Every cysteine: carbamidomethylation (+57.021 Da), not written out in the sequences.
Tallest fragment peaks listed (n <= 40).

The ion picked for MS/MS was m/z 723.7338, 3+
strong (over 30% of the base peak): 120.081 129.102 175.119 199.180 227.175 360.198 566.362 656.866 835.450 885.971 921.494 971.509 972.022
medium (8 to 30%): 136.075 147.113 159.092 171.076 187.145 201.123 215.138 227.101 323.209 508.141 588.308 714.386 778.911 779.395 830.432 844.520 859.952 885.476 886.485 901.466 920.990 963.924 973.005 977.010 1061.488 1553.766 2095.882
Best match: ILTATIEN[+0.9840]NRVILEIDNAR
Confidence: very likely
Could also be: none found
PTMs: deamidation on N8
Formula: C93H161N27O32
Mass error: -0.2 ppm
Share of listed intensity explained: 60%
Cleavages seen: 12 of 18
Source protein: Keratin, type I cytoskeletal 13 (KRT13, P13646)
Species: Homo sapiens
Precursor neutral mass: 2168.180 Da
Residues the ladder does not order: R10-I12, L13-E14, I15-D16, N17-A18
Peak annotations:
175.119,y1
187.145,internal LT-CO
199.180,a2
215.138,internal LT
227.175,b2
360.198,y3
588.308,y5
656.866,y11²⁺
714.386,y12²⁺
778.911,y13²⁺
830.432,y7
835.450,y14²⁺
885.971,y15²⁺
921.494,y16²⁺
971.509,b9
972.022,y17²⁺

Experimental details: Species in the dataset: Mycobacterium tuberculosis and Homo sapiens. Experimental condition: extract: FASP tryptic digest. Enzyme used for proteolysis: trypsin. Fragment spectra were generated by HCD and measured on Q Exactive.